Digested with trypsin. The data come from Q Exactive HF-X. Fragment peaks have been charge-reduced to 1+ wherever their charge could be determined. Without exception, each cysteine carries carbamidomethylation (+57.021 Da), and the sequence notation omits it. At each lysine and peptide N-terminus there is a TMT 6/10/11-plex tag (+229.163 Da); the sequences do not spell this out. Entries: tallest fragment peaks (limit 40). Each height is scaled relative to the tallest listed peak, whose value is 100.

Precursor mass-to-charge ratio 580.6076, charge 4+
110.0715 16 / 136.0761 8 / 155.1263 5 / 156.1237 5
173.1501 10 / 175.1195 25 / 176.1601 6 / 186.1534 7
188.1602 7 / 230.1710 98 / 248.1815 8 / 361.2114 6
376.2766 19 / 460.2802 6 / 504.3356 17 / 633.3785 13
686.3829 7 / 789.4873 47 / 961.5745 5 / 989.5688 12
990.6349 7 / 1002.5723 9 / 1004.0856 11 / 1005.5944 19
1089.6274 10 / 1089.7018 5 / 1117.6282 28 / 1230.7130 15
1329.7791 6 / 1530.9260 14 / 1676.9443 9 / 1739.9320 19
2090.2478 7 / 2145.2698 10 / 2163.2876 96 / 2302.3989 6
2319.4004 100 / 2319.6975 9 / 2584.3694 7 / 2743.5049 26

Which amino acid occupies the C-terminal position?
K = lysine.

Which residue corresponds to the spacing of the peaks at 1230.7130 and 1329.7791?
A gap of 99.0661 fits valine (V), residue mass 99.0684.

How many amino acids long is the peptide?
Number of residues: 13.

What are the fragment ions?
y1+ +K = 376.2766, y3+ +GA = 504.3356, y4+ +E = 633.3785, y5+ +K = 990.6349, y6+ +V = 1089.7018, y10+ = 1530.9260, b3+ +SKD = 789.4873, b5+ +AE = 989.5688, b6+ +Q = 1117.6282, b7+ +L = 1230.7130, b8+ +V = 1329.7791, a5+ = 961.5745, a6+ = 1089.6274, prec+ = 2319.4004, intact tag = 230.1710

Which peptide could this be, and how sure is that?
SKDAEQLVKEGAK (prob. 99%)

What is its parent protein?
Zinc finger protein 609 (ZNF609, O15014), residues 864 to 876.

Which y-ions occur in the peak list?
y1, y3, y4, y5, y6 and y10.